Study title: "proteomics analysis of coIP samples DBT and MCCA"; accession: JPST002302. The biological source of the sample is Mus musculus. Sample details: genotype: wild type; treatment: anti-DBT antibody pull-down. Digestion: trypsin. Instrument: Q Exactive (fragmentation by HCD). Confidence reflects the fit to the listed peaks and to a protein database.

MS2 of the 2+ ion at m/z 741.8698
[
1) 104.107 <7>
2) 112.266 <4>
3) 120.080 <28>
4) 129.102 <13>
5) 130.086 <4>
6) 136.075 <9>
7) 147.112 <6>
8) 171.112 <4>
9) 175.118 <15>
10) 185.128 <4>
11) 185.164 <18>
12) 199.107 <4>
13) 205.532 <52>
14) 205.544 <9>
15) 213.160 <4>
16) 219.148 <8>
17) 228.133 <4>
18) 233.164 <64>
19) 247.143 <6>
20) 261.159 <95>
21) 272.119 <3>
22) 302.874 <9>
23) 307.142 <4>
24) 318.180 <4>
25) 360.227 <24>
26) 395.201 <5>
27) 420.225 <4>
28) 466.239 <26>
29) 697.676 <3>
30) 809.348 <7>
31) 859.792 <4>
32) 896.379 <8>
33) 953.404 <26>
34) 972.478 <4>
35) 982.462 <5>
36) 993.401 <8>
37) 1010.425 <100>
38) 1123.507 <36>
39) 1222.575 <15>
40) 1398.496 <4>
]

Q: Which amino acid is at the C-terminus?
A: R, arginine.

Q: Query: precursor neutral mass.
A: The value is 1481.725 Da, the product of (m/z − 1.00728) and 2.

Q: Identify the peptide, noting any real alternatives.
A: LFVIGGSNNDAGYR
Estimated confidence: very strong

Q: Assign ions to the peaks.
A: immonium F 120.080, immonium Y 136.075, int IG 171.112, y1 175.118, int VI-CO 185.164, int VI 213.160, int FV-CO 219.148, int IGG 228.133, a2 233.164, int FV 247.143, b2 261.159, b3 360.227, y3 395.201, y4 466.239, y7 809.348, y8 896.379, y9 953.404, y10-NH3 993.401, y10 1010.425, y11 1123.507, y12 1222.575

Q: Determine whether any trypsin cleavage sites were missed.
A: Count: 0.

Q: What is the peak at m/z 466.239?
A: m/z 466.239 is due to y4, that is, the last 4 residues (AGYR), charge 1+.

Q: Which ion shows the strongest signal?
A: The peak at m/z 1010.425 is y10: the last 10 residues (GGSNNDAGYR), charge 1+.

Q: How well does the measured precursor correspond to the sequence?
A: -0.8 ppm, based on a calculated m/z of 741.8704.